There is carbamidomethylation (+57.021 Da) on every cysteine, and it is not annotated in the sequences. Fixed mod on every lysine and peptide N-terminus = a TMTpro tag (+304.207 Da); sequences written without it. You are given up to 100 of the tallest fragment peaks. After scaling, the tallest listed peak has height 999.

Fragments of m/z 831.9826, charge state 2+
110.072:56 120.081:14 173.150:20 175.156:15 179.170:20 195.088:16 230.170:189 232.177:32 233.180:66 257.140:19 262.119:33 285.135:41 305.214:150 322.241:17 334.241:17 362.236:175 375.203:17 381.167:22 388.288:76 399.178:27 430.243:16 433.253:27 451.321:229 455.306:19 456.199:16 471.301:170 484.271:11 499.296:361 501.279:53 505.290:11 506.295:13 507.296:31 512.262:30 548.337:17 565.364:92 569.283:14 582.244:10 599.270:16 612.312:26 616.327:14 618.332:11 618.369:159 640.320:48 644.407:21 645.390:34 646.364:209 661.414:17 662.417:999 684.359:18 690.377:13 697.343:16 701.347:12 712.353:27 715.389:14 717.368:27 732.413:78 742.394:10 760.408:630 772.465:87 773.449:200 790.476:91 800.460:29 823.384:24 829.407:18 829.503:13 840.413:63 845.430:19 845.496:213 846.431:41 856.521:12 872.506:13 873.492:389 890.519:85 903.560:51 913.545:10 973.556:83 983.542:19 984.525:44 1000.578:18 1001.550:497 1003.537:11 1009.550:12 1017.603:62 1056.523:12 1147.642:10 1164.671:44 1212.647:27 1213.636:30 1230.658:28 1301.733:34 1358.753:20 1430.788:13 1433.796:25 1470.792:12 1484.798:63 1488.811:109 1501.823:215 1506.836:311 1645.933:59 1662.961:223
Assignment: GHFNIQPNK
P(correct): 99%
Calculated mass: 1661.9499 Da | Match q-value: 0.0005 | Protein: NADH-cytochrome b5 reductase 1 (CYB5R1, Q9UHQ9) | Protein positions: 159-167 | Taxon: Homo sapiens | Neutral mass: 1661.951 Da | Order taken from the database: none
Ions assigned:
y(3) 662.42
b(4) 760.41
b(6) 1001.55
b(5) 873.49
b(2) 499.30
y(1) 451.32
parent 1662.96
a(5) 845.50
b(3) 646.36
y(4)-17 773.45
b(1) 362.24
a(2) 471.30
a(3) 618.37
whole tag 305.21
y(2) 565.36
y(4) 790.48
y(4)-18 772.47
a(6) 973.56
a(4) 732.41
y(6) 1017.60
imm. H 110.07
b(6)^2 501.28
y(5) 903.56
y(7) 1164.67
b(6)-17 984.53
HF internal 285.14
y(8) 1301.73
y(3)-17 645.39
FN internal 262.12
HFNI internal 512.26
HFN internal 399.18
b(8) 1212.65
y(3)-18 644.41
HF-28 internal 257.14
b(6)-18 983.54
y(6)-17 1000.58
FNI internal 375.20
a(1) 334.24
y(2)-17 548.34
imm. F 120.08
y(7)-17 1147.64
b(4)-18 742.39

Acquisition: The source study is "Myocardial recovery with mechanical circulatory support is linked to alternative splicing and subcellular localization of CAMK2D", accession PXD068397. Source species: Homo sapiens. Proteolytic enzyme: trypsin. Tandem mass spectra were obtained on Q Exactive HF-X. These are deconvoluted peaks, so an ion of higher charge, the precursor included, can appear at its 1+ m/z.